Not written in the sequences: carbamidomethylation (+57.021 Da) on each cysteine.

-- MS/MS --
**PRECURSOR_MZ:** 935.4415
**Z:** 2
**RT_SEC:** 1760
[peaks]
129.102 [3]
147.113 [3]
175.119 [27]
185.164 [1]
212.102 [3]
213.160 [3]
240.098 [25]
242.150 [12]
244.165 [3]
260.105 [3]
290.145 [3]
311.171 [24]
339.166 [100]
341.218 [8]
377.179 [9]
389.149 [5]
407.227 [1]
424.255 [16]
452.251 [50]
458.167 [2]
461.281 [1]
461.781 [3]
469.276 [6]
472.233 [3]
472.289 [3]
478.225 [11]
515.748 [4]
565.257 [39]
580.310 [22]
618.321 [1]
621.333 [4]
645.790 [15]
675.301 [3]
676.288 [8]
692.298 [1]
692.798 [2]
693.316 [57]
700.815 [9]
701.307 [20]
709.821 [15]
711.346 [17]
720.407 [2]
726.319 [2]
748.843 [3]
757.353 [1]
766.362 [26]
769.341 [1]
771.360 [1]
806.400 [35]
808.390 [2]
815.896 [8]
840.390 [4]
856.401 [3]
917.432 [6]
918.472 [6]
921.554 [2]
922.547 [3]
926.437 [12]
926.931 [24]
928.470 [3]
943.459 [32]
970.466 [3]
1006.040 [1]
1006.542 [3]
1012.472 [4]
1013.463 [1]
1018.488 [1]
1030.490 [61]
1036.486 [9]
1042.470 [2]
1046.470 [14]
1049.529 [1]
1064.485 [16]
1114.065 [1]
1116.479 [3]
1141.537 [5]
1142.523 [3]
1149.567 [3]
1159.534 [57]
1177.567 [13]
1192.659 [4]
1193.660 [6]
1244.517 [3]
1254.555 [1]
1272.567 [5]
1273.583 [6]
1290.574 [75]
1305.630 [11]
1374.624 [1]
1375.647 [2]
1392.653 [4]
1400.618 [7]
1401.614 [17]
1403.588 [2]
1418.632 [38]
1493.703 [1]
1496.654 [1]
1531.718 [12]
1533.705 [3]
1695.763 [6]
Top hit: [Gln->pyro-Glu]-QQVLQMESHIQSTSDR - 0.99
PTMs: cyclisation to pyroglutamate on the N-terminus; Chemical formula: C76H124N24O29S; Mass error: -0.1 ppm; Matched intensity: 90%; Cleavages seen: 14 of 15; Source protein: Importin subunit beta-1 (KPNB1, Q14974); Residues: 559-574
Peak identities:
  175.119 y1
  185.164 internal VL-28
  212.102 a2
  213.160 internal VL
  240.098 b2
  242.150 internal LQ
  260.105 internal QM
  290.145 y2
  311.171 a3
  339.166 b3
  341.218 internal QVL
  377.179 y3
  389.149 internal QME
  424.255 a4
  452.251 b4
  469.276 internal QVLQ
  472.233 y8(2+)
  478.225 y4
  515.748 y9(2+)
  565.257 y5
  580.310 b5
  645.790 y11(2+)
  675.301 y6-18
  676.288 y6-17
  693.316 y6
  700.815 y12-18(2+)
  701.307 y12-17(2+)
  709.821 y12(2+)
  711.346 b6
  757.353 y13-18(2+)
  766.362 y13(2+)
  806.400 y7
  815.896 y14(2+)
  840.390 b7
  926.437 p-18(2+)
  926.931 p-17(2+)
  943.459 y8
  1012.472 y9-18
  1013.463 y9-17
  1030.490 y9
  1036.486 a9
  1046.470 b9-18
  1064.485 b9
  1149.567 a10
  1159.534 y10
  1177.567 b10
  1272.567 y11-18
  1290.574 y11
  1305.630 b11
  1392.653 b12
  1400.618 y12-18
  1401.614 y12-17
  1418.632 y12
  1493.703 b13
  1531.718 y13
  1695.763 b15

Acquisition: Sampled organism(s): Homo sapiens. The sample: run type: fraction series; strain: Hep3B; material: cells; health: hepatocellular carcinoma; method: Q Exactive, data-dependent LC-MS/MS; fraction: fraction 2. Fragmentation | HCD.